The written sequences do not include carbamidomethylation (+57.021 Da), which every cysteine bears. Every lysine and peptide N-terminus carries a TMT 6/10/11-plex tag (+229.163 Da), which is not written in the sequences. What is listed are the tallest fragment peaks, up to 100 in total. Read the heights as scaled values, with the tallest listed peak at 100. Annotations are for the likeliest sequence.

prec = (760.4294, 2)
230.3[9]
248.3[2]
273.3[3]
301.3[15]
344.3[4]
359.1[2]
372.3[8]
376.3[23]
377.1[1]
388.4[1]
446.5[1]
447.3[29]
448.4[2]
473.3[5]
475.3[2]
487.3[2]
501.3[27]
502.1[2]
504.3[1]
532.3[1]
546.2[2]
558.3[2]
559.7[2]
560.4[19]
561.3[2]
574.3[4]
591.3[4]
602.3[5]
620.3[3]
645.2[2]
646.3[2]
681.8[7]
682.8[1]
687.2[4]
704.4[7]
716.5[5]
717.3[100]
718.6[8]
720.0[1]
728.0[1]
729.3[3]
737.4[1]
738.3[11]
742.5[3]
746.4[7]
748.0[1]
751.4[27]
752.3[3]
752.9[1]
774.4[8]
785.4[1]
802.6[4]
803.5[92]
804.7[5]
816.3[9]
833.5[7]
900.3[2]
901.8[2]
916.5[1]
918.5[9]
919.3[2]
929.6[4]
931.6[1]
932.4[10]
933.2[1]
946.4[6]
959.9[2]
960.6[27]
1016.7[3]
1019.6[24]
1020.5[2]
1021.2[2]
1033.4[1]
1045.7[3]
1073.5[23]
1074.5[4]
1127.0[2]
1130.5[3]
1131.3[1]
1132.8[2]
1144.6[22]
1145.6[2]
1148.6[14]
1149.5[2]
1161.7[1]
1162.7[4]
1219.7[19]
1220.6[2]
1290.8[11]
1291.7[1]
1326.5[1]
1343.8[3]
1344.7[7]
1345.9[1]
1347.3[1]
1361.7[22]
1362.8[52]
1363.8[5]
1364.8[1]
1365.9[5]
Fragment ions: 376.3 (y1 +K) | 447.3 (y2 +A) | 560.4 (y3 +I) | 803.5 (y5 +GW) | 918.5 (y6 +D) | 1019.6 (y7 +T) | 1148.6 (y8 +E) | 1219.7 (y9 +A) | 301.3 (b1 +A) | 372.3 (b2 +A) | 501.3 (b3 +E) | 602.3 (b4 +T) | 717.3 (b5 +D) | 774.4 (b6 +G) | 960.6 (b7 +W) | 1073.5 (b8 +I) | 1144.6 (b9 +A) | 273.3 (a1) | 344.3 (a2) | 473.3 (a3) | 574.3 (a4) | 751.4 (precursor-H2O++) | 377.1 (y1 13C) | 448.4 (y2 13C) | 561.3 (y3 13C) | 919.3 (y6 13C) | 1020.5 (y7 13C) | 1074.5 (b8 13C) | 1145.6 (b9 13C) | 1149.5 (y8 13C) | 1220.6 (y9 13C)
What it could be:
  AAETDGWIAK	99%
PTMs: only the fixed ones
Elemental formula: C63[13C]8H112N14[15N]2O20
Calculated mass: 1518.8448 Da
Precursor error: -0.4 ppm
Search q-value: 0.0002
Source protein: Glycine cleavage system H protein (PAPYR_640, B0F467)
Protein's organism: Paratrimastix pyriformis
Neutral mass: 1518.844 Da
Residues the ladder does not order: none

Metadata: Organism(s): Paratrimastix pyriformis. Recorded for this sample: material: cells; tmt channels: differential centrifugation subcellular fractions (LOPIT). Proteins were proteolysed with trypsin. Instrument: Orbitrap Fusion; fragmentation: CID. MS2 resolution: low (0.5 m/z tolerance).